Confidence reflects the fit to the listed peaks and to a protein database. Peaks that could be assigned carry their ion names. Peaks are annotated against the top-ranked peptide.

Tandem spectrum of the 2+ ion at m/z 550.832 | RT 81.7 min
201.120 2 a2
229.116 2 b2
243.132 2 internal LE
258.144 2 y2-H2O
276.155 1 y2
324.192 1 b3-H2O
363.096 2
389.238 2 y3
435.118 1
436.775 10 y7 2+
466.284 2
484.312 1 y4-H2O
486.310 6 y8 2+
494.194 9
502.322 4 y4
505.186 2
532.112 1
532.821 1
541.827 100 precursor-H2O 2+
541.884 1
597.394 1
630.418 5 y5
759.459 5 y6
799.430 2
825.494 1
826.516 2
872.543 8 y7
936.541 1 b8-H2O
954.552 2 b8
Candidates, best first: {"EVLEKLIEK": "99%"}
PTMs: none
Calculated mass: 1099.6489 Da
Source protein: Dolichol-phosphate mannosyltransferase subunit 1 (DPM1, O60762)
Protein positions: 193-201
Protein's organism: Homo sapiens
Neutral mass: 1099.649 Da
Residues the ladder does not order: none

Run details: The sample analysed here came from Homo sapiens. Experimental condition: material: peripheral blood mononuclear cells; clinical group: acute myeloid leukemia; extract: HLA-bound peptides (immunoprecipitation). No enzymatic digestion preceded the measurement of these peptides. The method of fragmentation was CID.